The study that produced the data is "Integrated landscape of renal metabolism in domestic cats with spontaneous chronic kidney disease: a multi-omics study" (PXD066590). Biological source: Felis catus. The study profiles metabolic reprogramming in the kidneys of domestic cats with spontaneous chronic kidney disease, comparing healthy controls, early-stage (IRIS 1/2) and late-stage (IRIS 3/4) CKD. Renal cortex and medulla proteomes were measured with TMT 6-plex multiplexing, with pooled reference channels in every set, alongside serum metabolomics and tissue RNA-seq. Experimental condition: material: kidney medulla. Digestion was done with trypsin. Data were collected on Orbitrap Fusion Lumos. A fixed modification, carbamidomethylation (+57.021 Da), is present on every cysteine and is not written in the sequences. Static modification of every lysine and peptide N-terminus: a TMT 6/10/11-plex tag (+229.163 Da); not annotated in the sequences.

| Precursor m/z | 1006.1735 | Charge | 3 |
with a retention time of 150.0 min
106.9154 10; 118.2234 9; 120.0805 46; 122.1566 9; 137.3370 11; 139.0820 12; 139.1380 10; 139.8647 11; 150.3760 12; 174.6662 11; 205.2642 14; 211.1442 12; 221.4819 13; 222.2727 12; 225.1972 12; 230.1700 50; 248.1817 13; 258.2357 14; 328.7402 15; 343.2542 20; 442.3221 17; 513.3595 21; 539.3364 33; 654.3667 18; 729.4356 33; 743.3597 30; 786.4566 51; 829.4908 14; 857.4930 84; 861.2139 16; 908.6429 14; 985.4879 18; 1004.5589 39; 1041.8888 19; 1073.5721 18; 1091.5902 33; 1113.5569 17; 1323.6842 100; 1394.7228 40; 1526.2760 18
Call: LVATDGAFSMDGDIAPLQEICHLASR, probability 99%
Modifications: only the fixed ones; Elemental formula: C127[13C]4H211N34[15N]O42S2; Theoretical neutral mass: 3015.4997 Da; Matched intensity: 64%; Bonds covered: 13 of 25
Ions assigned:
120.08 → imm. F
211.14 → internal PL
230.17 → cleaved tag
343.25 → b1
442.32 → b2
513.36 → b3
729.44 → b5
743.36 → y6
786.46 → b6
857.49 → b7
985.49 → y8
1004.56 → b8
1091.59 → b9
1113.56 → y9
1323.68 → y11
1394.72 → y12